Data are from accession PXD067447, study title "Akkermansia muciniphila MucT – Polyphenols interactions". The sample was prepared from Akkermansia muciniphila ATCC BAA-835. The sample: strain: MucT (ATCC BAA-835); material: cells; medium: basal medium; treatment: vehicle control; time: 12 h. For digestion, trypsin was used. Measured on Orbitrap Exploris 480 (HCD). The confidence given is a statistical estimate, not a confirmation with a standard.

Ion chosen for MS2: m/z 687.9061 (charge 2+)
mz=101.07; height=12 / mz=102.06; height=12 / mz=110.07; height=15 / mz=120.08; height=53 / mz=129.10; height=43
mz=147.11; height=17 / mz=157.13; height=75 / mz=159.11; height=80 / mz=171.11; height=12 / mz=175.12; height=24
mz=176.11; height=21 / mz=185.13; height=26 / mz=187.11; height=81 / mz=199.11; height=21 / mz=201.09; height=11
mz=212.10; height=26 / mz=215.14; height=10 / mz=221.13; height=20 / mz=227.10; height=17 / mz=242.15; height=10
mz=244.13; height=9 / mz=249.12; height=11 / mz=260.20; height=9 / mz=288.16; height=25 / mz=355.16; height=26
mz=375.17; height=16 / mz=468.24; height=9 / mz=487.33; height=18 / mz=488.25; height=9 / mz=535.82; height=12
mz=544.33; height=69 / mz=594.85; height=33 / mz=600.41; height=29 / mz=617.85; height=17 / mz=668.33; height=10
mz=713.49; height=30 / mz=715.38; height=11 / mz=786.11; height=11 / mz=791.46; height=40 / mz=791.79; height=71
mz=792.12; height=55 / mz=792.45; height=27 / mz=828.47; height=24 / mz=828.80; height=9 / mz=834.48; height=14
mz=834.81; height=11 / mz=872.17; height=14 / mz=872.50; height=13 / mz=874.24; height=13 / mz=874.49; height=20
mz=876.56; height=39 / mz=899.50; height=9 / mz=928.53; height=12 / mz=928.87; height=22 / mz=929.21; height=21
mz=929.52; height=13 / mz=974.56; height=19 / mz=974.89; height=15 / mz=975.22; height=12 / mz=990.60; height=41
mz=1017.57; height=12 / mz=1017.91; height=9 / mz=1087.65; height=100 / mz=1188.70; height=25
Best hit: SVTPNYLLNLLK, probability 99%
Precursor error: +4.2 ppm
Explained intensity: 43%
Bonds covered: 9 of 11
Protein: HNH Cas9-type domain-containing protein (Amuc_2010, B2UP49)
Organism: Akkermansia muciniphila
What each peak is: {"y1": 147.11, "y2": 260.20, "y4": 487.33, "y5": 600.41, "y6": 713.49, "y7": 876.56, "y8": 990.60, "y9": 1087.65, "y9^2": 544.33, "y10": 1188.70, "y10^2": 594.85, "b2": 187.11, "b3": 288.16, "y1-18": 129.10, "y9-17^2": 535.82, "a2": 159.11, "PNY internal": 375.17, "PNYL internal": 488.25, "PNYLLN internal": 715.38}